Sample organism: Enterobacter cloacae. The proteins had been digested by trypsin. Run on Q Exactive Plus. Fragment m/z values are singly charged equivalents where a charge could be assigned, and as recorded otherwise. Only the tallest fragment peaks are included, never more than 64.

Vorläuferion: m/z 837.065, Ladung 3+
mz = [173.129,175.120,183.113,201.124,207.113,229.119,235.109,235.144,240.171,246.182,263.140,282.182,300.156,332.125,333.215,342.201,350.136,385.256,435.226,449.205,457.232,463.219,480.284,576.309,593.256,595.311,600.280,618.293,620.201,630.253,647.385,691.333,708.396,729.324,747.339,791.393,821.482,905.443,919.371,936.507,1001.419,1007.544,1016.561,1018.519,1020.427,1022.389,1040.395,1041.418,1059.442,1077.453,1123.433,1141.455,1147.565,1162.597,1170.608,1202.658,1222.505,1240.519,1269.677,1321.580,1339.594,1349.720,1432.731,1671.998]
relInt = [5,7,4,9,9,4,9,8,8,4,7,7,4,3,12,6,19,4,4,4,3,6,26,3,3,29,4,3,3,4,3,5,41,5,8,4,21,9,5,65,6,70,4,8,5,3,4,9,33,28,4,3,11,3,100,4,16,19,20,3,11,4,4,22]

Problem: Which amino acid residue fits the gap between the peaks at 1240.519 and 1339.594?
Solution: Difference 99.075, in line with valine (V) (residue mass 99.068).

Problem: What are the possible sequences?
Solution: VTVSC[Carbamidomethyl]AEGDTGYVYADILDFSVK (0.99)

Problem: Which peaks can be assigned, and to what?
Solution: {"a2": 173.129, "b2-H2O": 183.113, "b2": 201.124, "int YA-CO": 207.113, "int DI": 229.119, "int YA": 235.109, "int YV-CO": 235.144, "y2": 246.182, "int YV": 263.140, "b3-H2O": 282.182, "int ADI": 300.156, "y3": 333.215, "int YAD": 350.136, "int VYAD": 449.205, "int DILD": 457.232, "int YADI": 463.219, "y4": 480.284, "y5": 595.311, "b6-H2O": 600.280, "b6": 618.293, "y6": 708.396, "b7-H2O": 729.324, "b7": 747.339, "y7": 821.482, "y8": 936.507, "y9": 1007.544, "b10": 1020.427, "b11-H2O": 1059.442, "b11": 1077.453, "y10": 1170.608, "b12-H2O": 1222.505, "b12": 1240.519, "y11": 1269.677, "b13-H2O": 1321.580, "b13": 1339.594, "y12": 1432.731}